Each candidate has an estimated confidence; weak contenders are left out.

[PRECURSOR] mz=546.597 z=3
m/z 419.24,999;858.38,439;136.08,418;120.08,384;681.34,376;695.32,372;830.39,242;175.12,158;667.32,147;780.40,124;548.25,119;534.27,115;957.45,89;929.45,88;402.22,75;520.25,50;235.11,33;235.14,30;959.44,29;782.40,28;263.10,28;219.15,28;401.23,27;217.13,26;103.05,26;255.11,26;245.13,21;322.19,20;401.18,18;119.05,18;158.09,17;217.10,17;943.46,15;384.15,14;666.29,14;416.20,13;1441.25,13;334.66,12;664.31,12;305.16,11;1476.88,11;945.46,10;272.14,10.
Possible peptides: {"DREFFYVFDPFR": "99%"}
Source protein: MIP05510p (CG12973, Q9VP43)
Position in protein: 661-672
Protein's organism: Drosophila melanogaster
Observed mass: 1636.769 Da
Peaks accounted for:
175.12 → y1
322.19 → y2
419.24 → y3
534.27 → y4
681.34 → y5
780.40 → y6
943.46 → y7
272.14 → b2
401.18 → b3
548.25 → b4
695.32 → b5
858.38 → b6
957.45 → b7
158.09 → y1-NH3
305.16 → y2-NH3
401.23 → y3-H2O
402.22 → y3-NH3
664.31 → y5-NH3
255.11 → b2-NH3
384.15 → b3-NH3
520.25 → a4
667.32 → a5
830.39 → a6
929.45 → a7
217.13 → internal PF-CO
235.11 → internal FD-CO
245.13 → internal PF
263.10 → internal FD
120.08 → imm F
136.08 → imm Y

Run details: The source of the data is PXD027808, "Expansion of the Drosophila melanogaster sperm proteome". Taxonomy: Drosophila melanogaster. The sample: strain: w1118; material: sperm from seminal vesicles; time: 7 days old; medium: cornmeal medium. Peptides were generated by digestion with trypsin. Acquisition was done on Q Exactive.